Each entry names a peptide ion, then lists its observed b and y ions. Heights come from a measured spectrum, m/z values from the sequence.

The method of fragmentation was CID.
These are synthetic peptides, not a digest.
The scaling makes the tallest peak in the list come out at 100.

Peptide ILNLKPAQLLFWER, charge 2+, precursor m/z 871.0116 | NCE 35
304.1616 = 1 [y2]
341.2183 = 15 [b3]
454.3024 = 7 [b4]
490.2408 = 2 [y3]
496.2716 = 1 [y7++]
496.3186 = 1 [b9++]
531.7902 = 1 [y8++]
552.8606 = 1 [b10++]
580.3166 = 1 [y9++]
582.3973 = 1 [b5]
626.3948 = 1 [b11++]
637.3093 = 4 [y4]
644.3641 = 3 [y10++]
679.4501 = 1 [b6]
700.9061 = 1 [y11++]
719.4344 = 1 [b12++]
750.3933 = 4 [y5]
750.4872 = 4 [b7]
757.9276 = 4 [y12++]
783.9557 = 1 [b13++]
814.4696 = 3 [y13++]
863.4774 = 2 [y6]
878.5458 = 1 [b8]
991.5359 = 2 [y7]
991.6299 = 2 [b9]
1062.5731 = 2 [y8]
1104.7140 = 1 [b10]
1159.6259 = 100 [y9]
1251.7823 = 1 [b11]
1287.7208 = 9 [y10]
1400.8049 = 1 [y11]
1437.8617 = 1 [b12]
1514.8478 = 1 [y12]
1566.9043 = 1 [b13]
1627.9319 = 1 [y13]

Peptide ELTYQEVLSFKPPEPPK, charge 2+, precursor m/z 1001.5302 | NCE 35
341.2183 = 28 [y3]
344.1816 = 1 [b3]
470.2609 = 3 [y4]
470.2686 = 3 [y8++]
507.2449 = 2 [b4]
567.3137 = 5 [y5]
570.3266 = 1 [y10++]
635.3035 = 5 [b5]
664.3665 = 100 [y6]
684.3821 = 1 [y12++]
718.3770 = 2 [b12++]
748.4114 = 7 [y13++]
764.3461 = 6 [b6]
792.4614 = 51 [y7]
829.9431 = 11 [y14++]
831.4247 = 4 [b14++]
863.4146 = 13 [b7]
880.4669 = 13 [y15++]
928.4775 = 4 [b16++]
937.0089 = 3 [y16++]
939.5298 = 33 [y8]
976.4986 = 14 [b8]
1026.5619 = 68 [y9]
1063.5306 = 9 [b9]
1139.6459 = 51 [y10]
1210.5990 = 7 [b10]
1238.7144 = 21 [y11]
1338.6940 = 8 [b11]
1367.7570 = 14 [y12]
1435.7467 = 2 [b12]
1495.8156 = 6 [y13]
1532.7996 = 1 [b13]
1658.8788 = 1 [y14]
1661.8422 = 38 [b14]
1758.8949 = 1 [b15]
1759.9265 = 1 [y15]
1855.9476 = 1 [b16]

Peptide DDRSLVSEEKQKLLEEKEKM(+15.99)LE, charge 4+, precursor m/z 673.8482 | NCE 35
231.0612 = 2 [b2]
261.1445 = 10 [y2]
265.1423 = 1 [y6+++]
294.1428 = 2 [b5++]
308.1565 = 1 [y7+++]
333.1624 = 1 [y5++]
343.6770 = 3 [b6++]
351.1707 = 3 [y8+++]
387.1623 = 12 [b3]
387.1912 = 12 [b10+++]
387.1931 = 12 [b7++]
388.8654 = 39 [y9+++]
397.2098 = 11 [y6++]
408.1799 = 9 [y3]
426.5601 = 12 [y10+++]
451.7143 = 6 [b8++]
461.7311 = 25 [y7++]
469.2584 = 3 [y11+++]
474.1943 = 9 [b4]
510.2704 = 10 [b13+++]
511.9446 = 7 [y12+++]
516.2357 = 8 [b9++]
526.2524 = 11 [y8++]
536.2748 = 21 [y4]
554.6429 = 24 [y13+++]
582.7945 = 21 [y9++]
587.2784 = 35 [b5]
633.9935 = 15 [b16+++]
639.3365 = 22 [y10++]
640.6713 = 56 [y15+++]
644.3124 = 14 [b11++]
665.3174 = 100 [y5]
676.6918 = 4 [b17+++]
686.3468 = 35 [b6]
702.7048 = 16 [y17+++]
703.3840 = 23 [y11++]
708.3599 = 26 [b12++]
719.7060 = 32 [b18+++]
740.3995 = 11 [y18+++]
762.4043 = 50 [b19+++]
764.9019 = 18 [b13++]
767.4133 = 39 [y12++]
769.4102 = 16 [y19+++]
773.3788 = 54 [b7]
793.4124 = 14 [y6]
811.4161 = 39 [b20+++]
821.4438 = 34 [y20+++]
821.4440 = 34 [b14++]
831.4608 = 27 [y13++]
849.1108 = 66 [b21+++]
859.7862 = 14 [y21+++]
885.9653 = 92 [b15++]
895.9821 = 30 [y14++]
902.4214 = 66 [b8]
922.4550 = 16 [y7]
950.4866 = 25 [b16++]
1004.0193 = 24 [y16++]
1014.5340 = 5 [b17++]
1031.4640 = 30 [b9]
1051.4976 = 8 [y8]
1053.5536 = 4 [y17++]
1079.0553 = 3 [b18++]
1110.0956 = 2 [y18++]
1143.1028 = 4 [b19++]
1153.6116 = 1 [y19++]
1159.5590 = 5 [b10]
1164.5817 = 5 [y9]
1216.6205 = 1 [b20++]
1277.6658 = 1 [y10]
1287.6176 = 1 [b11]
1405.7607 = 1 [y11]
1415.7125 = 1 [b12]
1533.8192 = 1 [y12]

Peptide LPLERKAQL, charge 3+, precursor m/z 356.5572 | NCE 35
132.1019 = 1 [y1]
211.1441 = 2 [b2]
230.1499 = 1 [y4++]
260.1605 = 1 [y2]
308.2005 = 1 [y5++]
324.2282 = 1 [b3]
331.1976 = 1 [y3]
369.2371 = 1 [b6++]
372.7218 = 1 [y6++]
404.7556 = 1 [b7++]
429.2638 = 15 [y7++]
453.2708 = 1 [b4]
459.2926 = 1 [y4]
468.7849 = 5 [b8++]
477.7902 = 100 [y8++]
609.3719 = 1 [b5]
615.3937 = 1 [y5]
744.4363 = 1 [y6]
857.5203 = 1 [y7]

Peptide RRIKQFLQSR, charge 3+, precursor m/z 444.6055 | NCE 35
131.5791 = 1 [y2++]
157.1084 = 12 [b2++]
175.1190 = 45 [y1]
213.6504 = 6 [b3++]
252.1505 = 9 [y4++]
262.1510 = 13 [y2]
277.6979 = 20 [b4++]
313.2095 = 14 [b2]
325.6847 = 40 [y5++]
390.2096 = 54 [y3]
415.2614 = 43 [b6++]
426.2935 = 100 [b3]
453.7614 = 10 [y7++]
471.8034 = 34 [b7++]
503.2936 = 68 [y4]
535.8327 = 74 [b8++]
554.3885 = 13 [b4]
579.3488 = 66 [b9++]
588.3540 = 68 [y9++]
650.3621 = 66 [y5]
682.4471 = 1 [b5]
778.4206 = 15 [y6]
829.5155 = 1 [b6]
906.5156 = 8 [y7]
942.5996 = 1 [b7]
1019.5997 = 4 [y8]

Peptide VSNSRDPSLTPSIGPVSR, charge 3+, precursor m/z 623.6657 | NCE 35
175.1190 = 1 [y1]
181.1133 = 1 [y3++]
187.1077 = 1 [b2]
258.1505 = 1 [y5++]
262.1510 = 1 [y2]
272.6455 = 2 [b5++]
301.1506 = 1 [b3]
330.1590 = 1 [b6++]
358.2085 = 1 [y7++]
361.2194 = 2 [y3]
378.6854 = 1 [b7++]
388.1827 = 1 [b4]
406.7349 = 100 [y8++]
422.2014 = 15 [b8++]
457.2587 = 19 [y9++]
458.2722 = 14 [y4]
478.7434 = 7 [b9++]
513.8007 = 14 [y10++]
515.2936 = 46 [y5]
529.2673 = 34 [b10++]
544.2838 = 3 [b5]
557.3168 = 54 [y11++]
577.7936 = 5 [b11++]
605.8431 = 29 [y12++]
628.3777 = 7 [y6]
659.3107 = 11 [b6]
663.3566 = 5 [y13++]
677.8517 = 23 [b13++]
706.3624 = 20 [b14++]
715.4097 = 12 [y7]
741.4072 = 3 [y14++]
754.8888 = 2 [b15++]
756.3635 = 1 [b7]
784.9232 = 2 [y15++]
804.4230 = 5 [b16++]
812.4625 = 76 [y8]
843.3955 = 13 [b8]
885.4607 = 5 [y17++]
913.5101 = 7 [y9]
956.4796 = 13 [b9]
1026.5942 = 4 [y10]
1057.5272 = 37 [b10]
1113.6262 = 1 [y11]
1154.5801 = 1 [b11]
1210.6790 = 1 [y12]
1411.7175 = 1 [b14]

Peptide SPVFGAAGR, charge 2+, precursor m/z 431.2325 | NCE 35
175.1190 = 5 [y1]
185.0921 = 14 [b2]
216.1217 = 1 [y5++]
232.1404 = 6 [y2]
284.1605 = 41 [b3]
289.6559 = 1 [y6++]
303.1775 = 11 [y3]
339.1901 = 21 [y7++]
374.2146 = 12 [y4]
387.7165 = 27 [y8++]
431.2289 = 1 [b4]
431.2361 = 1 [y5]
488.2504 = 5 [b5]
559.2875 = 4 [b6]
578.3045 = 100 [y6]
630.3246 = 5 [b7]
677.3729 = 34 [y7]
687.3461 = 1 [b8]
774.4257 = 1 [y8]

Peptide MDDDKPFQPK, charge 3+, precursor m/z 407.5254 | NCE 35
147.1128 = 4 [y1]
244.1656 = 4 [y2]
247.0747 = 8 [b2]
260.1499 = 3 [y4++]
303.1154 = 3 [b5++]
308.6763 = 12 [y5++]
362.1017 = 9 [b3]
372.7238 = 8 [y6++]
425.1760 = 1 [b7++]
430.2372 = 17 [y7++]
477.1286 = 3 [b4]
487.7507 = 57 [y8++]
489.2053 = 5 [b8++]
519.2925 = 1 [y4]
537.7317 = 7 [b9++]
545.2642 = 100 [y9++]
605.2236 = 1 [b5]
616.3453 = 12 [y5]
702.2763 = 1 [b6]
744.4403 = 1 [y6]
849.3447 = 1 [b7]
859.4672 = 1 [y7]
974.4942 = 1 [y8]
977.4033 = 1 [b8]

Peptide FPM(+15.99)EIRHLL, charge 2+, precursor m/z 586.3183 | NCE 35
245.1284 = 8 [b2]
245.1860 = 8 [y2]
326.2187 = 1 [y5++]
382.2449 = 12 [y3]
390.7400 = 2 [y6++]
392.1638 = 2 [b3]
395.6995 = 1 [b6++]
464.2289 = 39 [b7++]
464.2577 = 39 [y7++]
512.7841 = 74 [y8++]
520.7709 = 100 [b8++]
521.2064 = 100 [b4]
538.3460 = 14 [y4]
634.2905 = 3 [b5]
651.4301 = 10 [y5]
780.4727 = 12 [y6]
790.3916 = 6 [b6]
927.4506 = 20 [b7]
927.5081 = 20 [y7]
1024.5608 = 1 [y8]
1040.5345 = 1 [b8]

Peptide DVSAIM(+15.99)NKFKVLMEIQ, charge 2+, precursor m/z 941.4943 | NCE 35
302.1347 = 1 [b3]
373.1718 = 4 [b4]
389.2031 = 1 [y3]
438.2182 = 1 [b8++]
486.2558 = 6 [b5]
504.2834 = 1 [y8++]
520.2435 = 7 [y4]
568.3308 = 1 [y9++]
625.3341 = 7 [b11++]
625.3523 = 7 [y10++]
633.2913 = 11 [b6]
633.3276 = 11 [y5]
681.8762 = 7 [b12++]
732.3961 = 3 [y6]
747.3342 = 10 [b7]
747.3964 = 10 [b13++]
755.4120 = 5 [y12++]
790.9306 = 6 [y13++]
811.9177 = 31 [b14++]
834.4466 = 11 [y14++]
860.4910 = 11 [y7]
868.4597 = 100 [b15++]
875.4291 = 6 [b8]
883.9808 = 16 [y15++]
1007.5594 = 10 [y8]
1022.4976 = 15 [b9]
1135.6544 = 6 [y9]
1150.5925 = 12 [b10]
1249.6609 = 20 [b11]
1249.6973 = 20 [y10]
1362.7450 = 17 [b12]
1396.7327 = 5 [y11]
1493.7855 = 11 [b13]
1509.8168 = 1 [y12]
1580.8539 = 1 [y13]
1622.8280 = 6 [b14]
1667.8859 = 1 [y14]
1735.9121 = 2 [b15]

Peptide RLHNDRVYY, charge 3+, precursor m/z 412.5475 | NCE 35
182.0812 = 17 [y1]
204.1293 = 6 [b3++]
261.1508 = 6 [b4++]
270.1924 = 6 [b2]
318.6642 = 5 [b5++]
345.1445 = 8 [y2]
358.1741 = 10 [y5++]
396.7148 = 15 [b6++]
407.2514 = 2 [b3]
415.1956 = 1 [y6++]
444.2129 = 1 [y3]
446.2490 = 25 [b7++]
483.7250 = 5 [y7++]
521.2943 = 1 [b4]
527.7807 = 100 [b8++]
540.2671 = 1 [y8++]
600.3140 = 3 [y4]
636.3212 = 2 [b5]
715.3409 = 4 [y5]
792.4224 = 1 [b6]
829.3839 = 6 [y6]
891.4908 = 1 [b7]
966.4428 = 1 [y7]
1079.5269 = 1 [y8]

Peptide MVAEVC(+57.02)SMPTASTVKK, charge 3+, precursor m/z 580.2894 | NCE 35
231.1162 = 6 [b2]
238.1656 = 1 [y4++]
275.2078 = 1 [y2]
302.1533 = 1 [b3]
317.2001 = 1 [y6++]
374.2762 = 1 [y3]
416.2504 = 2 [y8++]
431.1959 = 2 [b4]
475.3239 = 1 [y4]
481.7706 = 1 [y9++]
525.2866 = 1 [y10++]
530.2643 = 1 [b5]
562.3559 = 6 [y5]
605.3019 = 5 [y11++]
633.3930 = 1 [y6]
654.8361 = 8 [y12++]
690.2949 = 1 [b6]
719.3574 = 9 [y13++]
734.4407 = 1 [y7]
754.8760 = 100 [y14++]
777.3270 = 1 [b7]
796.8777 = 1 [b15++]
804.4102 = 16 [y15++]
831.4935 = 2 [y8]
908.3674 = 1 [b8]
962.5339 = 1 [y9]
1005.4202 = 1 [b9]
1049.5659 = 1 [y10]
1106.4679 = 1 [b10]
1177.5050 = 1 [b11]
1209.5966 = 1 [y11]

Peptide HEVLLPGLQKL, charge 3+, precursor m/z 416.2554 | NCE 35
132.1019 = 1 [y1]
134.0580 = 1 [b2++]
183.5922 = 1 [b3++]
240.1343 = 1 [b4++]
251.1734 = 1 [y4++]
260.1969 = 1 [y2]
267.1088 = 1 [b2]
296.6763 = 5 [b5++]
328.2105 = 100 [y6++]
345.2027 = 4 [b6++]
366.1772 = 1 [b3]
373.7134 = 4 [b7++]
384.7525 = 2 [y7++]
388.2554 = 3 [y3]
430.2554 = 3 [b8++]
441.2946 = 1 [y8++]
479.2613 = 16 [b4]
494.2847 = 1 [b9++]
501.3395 = 2 [y4]
555.3501 = 1 [y10++]
558.3322 = 15 [b10++]
558.3610 = 15 [y5]
592.3453 = 50 [b5]
655.4138 = 15 [y6]
689.3981 = 1 [b6]
746.4196 = 1 [b7]
768.4978 = 1 [y7]
859.5036 = 1 [b8]
987.5622 = 1 [b9]